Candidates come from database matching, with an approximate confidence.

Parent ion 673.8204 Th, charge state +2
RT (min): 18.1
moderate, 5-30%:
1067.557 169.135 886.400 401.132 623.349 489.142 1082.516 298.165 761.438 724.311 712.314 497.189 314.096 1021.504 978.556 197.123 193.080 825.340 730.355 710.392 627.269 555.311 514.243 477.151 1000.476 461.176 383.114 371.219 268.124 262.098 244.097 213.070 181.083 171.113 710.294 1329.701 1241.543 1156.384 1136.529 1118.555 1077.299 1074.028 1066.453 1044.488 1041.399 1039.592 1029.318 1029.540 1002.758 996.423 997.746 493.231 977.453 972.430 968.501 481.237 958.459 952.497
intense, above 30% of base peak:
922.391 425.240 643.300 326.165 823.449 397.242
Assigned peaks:
- 193.080: y2
- 262.098: y3-18
- 298.165: a3
- 326.165: b3
- 397.242: a4
- 425.240: b4
- 623.349: b6
- 643.300: PTSIDE internal
- 710.392: b7
- 724.311: y7
- 823.449: b8
- 825.340: y8
- 922.391: y9
- 1021.504: y10
- 1067.557: b10
- 1118.555: y11
- 1136.529: b11-18
- 1241.543: b12
Plausible peptides:
- IDPVPTSIDESSS: 99%
Modified residues: none
Molecular formula: C56H91N13O25
Monoisotopic mass: 1345.6249 Da
Precursor mass error: +1.0 ppm
Intensity explained: 48%
Protein: Protein FAM78A (FAM78A, Q5JUQ0)
Neutral mass: 1345.626 Da
Order not fixed by the main ion series: I1-D2, D9-E10

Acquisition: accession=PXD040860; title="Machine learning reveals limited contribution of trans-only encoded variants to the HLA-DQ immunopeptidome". The sample comes from Homo sapiens. Enzyme: none (no digestion step). Spectra from TripleTOF 5600.